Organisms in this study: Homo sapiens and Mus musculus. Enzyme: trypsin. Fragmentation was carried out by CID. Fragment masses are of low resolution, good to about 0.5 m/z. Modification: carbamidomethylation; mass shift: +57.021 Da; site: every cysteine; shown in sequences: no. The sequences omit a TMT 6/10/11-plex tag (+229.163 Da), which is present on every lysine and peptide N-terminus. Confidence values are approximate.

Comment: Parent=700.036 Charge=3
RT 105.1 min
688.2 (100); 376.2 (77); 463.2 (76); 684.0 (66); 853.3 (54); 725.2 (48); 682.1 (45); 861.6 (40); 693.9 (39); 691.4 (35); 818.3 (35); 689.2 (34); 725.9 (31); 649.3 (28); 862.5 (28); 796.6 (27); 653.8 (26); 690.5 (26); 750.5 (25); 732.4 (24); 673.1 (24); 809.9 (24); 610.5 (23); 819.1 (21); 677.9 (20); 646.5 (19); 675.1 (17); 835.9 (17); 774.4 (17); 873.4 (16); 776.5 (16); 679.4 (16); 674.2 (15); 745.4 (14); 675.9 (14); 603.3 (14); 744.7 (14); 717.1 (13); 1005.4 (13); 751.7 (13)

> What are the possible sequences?
LFLECLNNDTGESK
Probability correct: 0.99
Close rivals: none close

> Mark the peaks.
y1 = 376.2, y2 = 463.2, y4 = 649.3, y5 = 750.5, y10^2+ = 684.0, b3 = 603.3, b4 = 732.4, b6 = 1005.4, b10^2+ = 725.2, b12^2+ = 818.3, prec-H2O^3+ = 693.9, y5 M+1 = 751.7

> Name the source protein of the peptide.
Ubiquitin-protein ligase E3B (Ube3b, Q9ES34, Mus musculus), residues 512 to 525.

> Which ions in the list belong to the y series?
y1, y2, y4, y5 and y10.